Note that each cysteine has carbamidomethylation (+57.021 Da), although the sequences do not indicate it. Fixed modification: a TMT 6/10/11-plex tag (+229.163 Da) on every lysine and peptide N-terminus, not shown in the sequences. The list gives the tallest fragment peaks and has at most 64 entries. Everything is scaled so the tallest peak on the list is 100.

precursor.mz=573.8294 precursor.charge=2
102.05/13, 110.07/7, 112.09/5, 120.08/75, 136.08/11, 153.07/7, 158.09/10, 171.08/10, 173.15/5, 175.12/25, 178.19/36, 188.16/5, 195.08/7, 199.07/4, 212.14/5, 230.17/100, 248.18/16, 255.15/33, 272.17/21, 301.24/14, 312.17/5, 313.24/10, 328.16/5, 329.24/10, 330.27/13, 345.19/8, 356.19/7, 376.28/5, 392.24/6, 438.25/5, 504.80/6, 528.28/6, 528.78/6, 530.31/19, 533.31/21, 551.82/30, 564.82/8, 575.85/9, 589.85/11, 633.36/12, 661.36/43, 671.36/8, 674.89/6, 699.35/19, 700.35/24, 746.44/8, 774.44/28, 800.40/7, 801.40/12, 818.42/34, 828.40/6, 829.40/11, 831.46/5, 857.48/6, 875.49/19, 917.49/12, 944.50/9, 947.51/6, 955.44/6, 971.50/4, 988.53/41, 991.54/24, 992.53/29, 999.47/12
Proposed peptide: VGGSMLTPR
Confidence: 99%
Modifications: only the fixed ones
Calculated monoisotopic mass: 1145.6430 Da
Error: +1.1 ppm
Explained intensity: 41%
Bond coverage: 6 of 8
From protein: Receptor-type tyrosine-protein phosphatase F (PTPRF, P10586)
Organism: Homo sapiens
Observed mass: 1145.644 Da
Stretches of unproven order: G2-S4
Peak annotations:
112.09 → R-NH3 immonium
158.09 → y1-NH3
175.12 → y1
230.17 → tag ion
255.15 → y2-NH3
272.17 → y2
301.24 → a1
329.24 → b1
356.19 → y3-NH3
530.31 → b4
564.82 → precursor-H2O++
633.36 → a5
661.36 → b5
746.44 → a6
774.44 → b6
800.40 → y8-H2O
818.42 → y8
857.48 → b7-H2O
875.49 → b7

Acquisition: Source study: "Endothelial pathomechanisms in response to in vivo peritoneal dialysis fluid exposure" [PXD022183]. The sample material stems from Homo sapiens. Protease for the digest: trypsin. Instrument = Q Exactive; fragmentation = HCD.